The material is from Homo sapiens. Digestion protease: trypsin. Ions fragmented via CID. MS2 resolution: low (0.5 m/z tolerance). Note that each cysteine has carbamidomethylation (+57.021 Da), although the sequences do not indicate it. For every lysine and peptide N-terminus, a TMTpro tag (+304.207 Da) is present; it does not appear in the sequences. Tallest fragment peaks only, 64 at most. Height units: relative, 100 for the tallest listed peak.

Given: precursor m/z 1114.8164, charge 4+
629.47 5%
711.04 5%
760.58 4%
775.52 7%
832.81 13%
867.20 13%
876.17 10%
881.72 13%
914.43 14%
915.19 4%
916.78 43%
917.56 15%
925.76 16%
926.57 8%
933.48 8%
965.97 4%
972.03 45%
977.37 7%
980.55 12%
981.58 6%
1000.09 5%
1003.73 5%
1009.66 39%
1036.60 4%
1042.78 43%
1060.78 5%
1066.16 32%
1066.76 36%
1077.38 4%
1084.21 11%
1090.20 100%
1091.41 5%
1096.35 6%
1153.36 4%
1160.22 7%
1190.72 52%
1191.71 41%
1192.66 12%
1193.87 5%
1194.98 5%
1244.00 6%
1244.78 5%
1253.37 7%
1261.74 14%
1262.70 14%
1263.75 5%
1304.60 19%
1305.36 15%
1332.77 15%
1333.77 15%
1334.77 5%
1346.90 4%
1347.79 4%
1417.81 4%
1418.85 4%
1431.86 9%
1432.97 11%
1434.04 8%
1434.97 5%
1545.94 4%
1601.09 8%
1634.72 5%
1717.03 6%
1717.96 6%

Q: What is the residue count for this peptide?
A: The peptide is 37 residues long.

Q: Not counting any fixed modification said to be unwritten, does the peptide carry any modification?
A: Negative.

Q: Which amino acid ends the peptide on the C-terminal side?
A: Arginine (R)

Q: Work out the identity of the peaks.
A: 980.55 -> y8, 1190.72 -> y10, 1261.74 -> y11, 1332.77 -> y12, 1431.86 -> y13, 1717.03 -> y16, 977.37 -> y18++, 1077.38 -> y20++, 1304.60 -> y24++, 760.58 -> b4, 629.47 -> b8++, 711.04 -> b9++, 775.52 -> b10++, 832.81 -> b11++, 876.17 -> b12++, 925.76 -> b13++, 914.43 -> b21+++, 1009.66 -> b24+++, 1066.16 -> b26+++, 867.20 -> b12-H2O++, 981.58 -> y8 13C, 1191.71 -> y10 13C, 1262.70 -> y11 13C, 1333.77 -> y12 13C, 1717.96 -> y16 13C

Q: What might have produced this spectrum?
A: LVNEMTQHYENSVPEDLTVHVGDIVAAPLPTNGSWYR
Chance of being right: 98%
Also possible: none

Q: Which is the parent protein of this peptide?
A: Tudor and KH domain-containing protein (TDRKH, Q9Y2W6), residues 336 to 372.

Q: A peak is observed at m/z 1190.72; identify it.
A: m/z 1190.72 is y10: the last 10 residues (PLPTNGSWYR), charge 1+.

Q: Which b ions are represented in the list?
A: b4, b8, b9, b10, b11, b12, b13, b21, b24 and b26.